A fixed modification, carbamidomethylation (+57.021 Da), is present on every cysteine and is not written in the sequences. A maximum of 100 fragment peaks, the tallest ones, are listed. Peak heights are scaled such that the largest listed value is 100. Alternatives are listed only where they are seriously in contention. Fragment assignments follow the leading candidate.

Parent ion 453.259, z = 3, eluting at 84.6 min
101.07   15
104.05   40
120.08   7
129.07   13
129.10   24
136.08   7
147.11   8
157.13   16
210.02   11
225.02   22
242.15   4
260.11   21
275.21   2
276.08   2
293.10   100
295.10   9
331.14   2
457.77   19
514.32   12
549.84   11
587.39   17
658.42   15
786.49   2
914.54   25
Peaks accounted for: 147.11 = y1+, 275.21 = y2+, 587.39 = y6+, 658.42 = y7+, 786.49 = y8+, 914.54 = y10+, 457.77 = y10++, 514.32 = y11++, 549.84 = y12++, 129.07 = b2+, 260.11 = b3+, 331.14 = b4+, 129.10 = y1-H2O+, 101.07 = a2+, 242.15 = internal-AIG, 104.05 = imm M
Candidate: AGMAIGAQAGAALKK, 99%
Molecular formula: C58H104N18O17S | Bond coverage: 9 of 14 | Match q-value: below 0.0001 | Protein's organism: Pseudomonas putida | Neutral mass: 1356.755 Da | Residues the ladder does not order: A1-G2, G6-A7, G10-L13

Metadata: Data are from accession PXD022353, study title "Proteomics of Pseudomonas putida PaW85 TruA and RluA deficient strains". Sample origin: Pseudomonas putida KT2440. Sample conditions: strain: PaW85 (KT2440 isogenic); material: whole cells; genotype: wild type; medium: M9 glucose + casamino acids; time: mid-log phase. The proteins underwent trypsin digestion. Data were collected on LTQ Orbitrap XL.